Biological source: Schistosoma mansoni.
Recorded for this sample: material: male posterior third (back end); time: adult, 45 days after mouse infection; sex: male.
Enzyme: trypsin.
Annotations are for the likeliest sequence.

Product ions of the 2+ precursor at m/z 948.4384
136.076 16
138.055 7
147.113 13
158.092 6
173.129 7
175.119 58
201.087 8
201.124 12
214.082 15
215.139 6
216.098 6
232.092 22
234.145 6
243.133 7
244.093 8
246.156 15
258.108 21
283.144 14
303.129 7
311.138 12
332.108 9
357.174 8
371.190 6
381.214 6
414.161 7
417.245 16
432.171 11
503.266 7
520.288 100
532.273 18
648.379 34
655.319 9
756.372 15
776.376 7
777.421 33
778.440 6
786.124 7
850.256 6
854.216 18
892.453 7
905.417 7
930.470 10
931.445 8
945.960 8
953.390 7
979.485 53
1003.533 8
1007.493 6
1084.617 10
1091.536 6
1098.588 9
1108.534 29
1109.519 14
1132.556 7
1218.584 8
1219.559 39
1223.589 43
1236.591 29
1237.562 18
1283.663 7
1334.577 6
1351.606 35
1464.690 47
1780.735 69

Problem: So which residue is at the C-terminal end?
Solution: R (arginine).

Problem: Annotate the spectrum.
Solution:
ion	m/z
y(1)-NH3	158.09
y(1)	175.12
int AE	201.09
b(3)-H2O	214.08
int EL-CO	215.14
int SGA	216.10
b(3)	232.09
int EL	243.13
int DQ	244.09
int QE	258.11
b(4)	303.13
int ESD	332.11
int LDQ	357.17
int GAEL	371.19
b(5)-H2O	414.16
b(5)	432.17
y(4)-NH3	503.27
y(4)	520.29
y(5)	648.38
y(6)	777.42
y(7)	892.45
y(8)	979.49
y(9)	1108.53
y(10)-H2O	1218.58
y(10)-NH3	1219.56
y(10)	1236.59
y(11)-NH3	1334.58
y(11)	1351.61
y(12)	1464.69

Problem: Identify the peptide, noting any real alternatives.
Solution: SSGAELDQESDEKPFTR (0.99)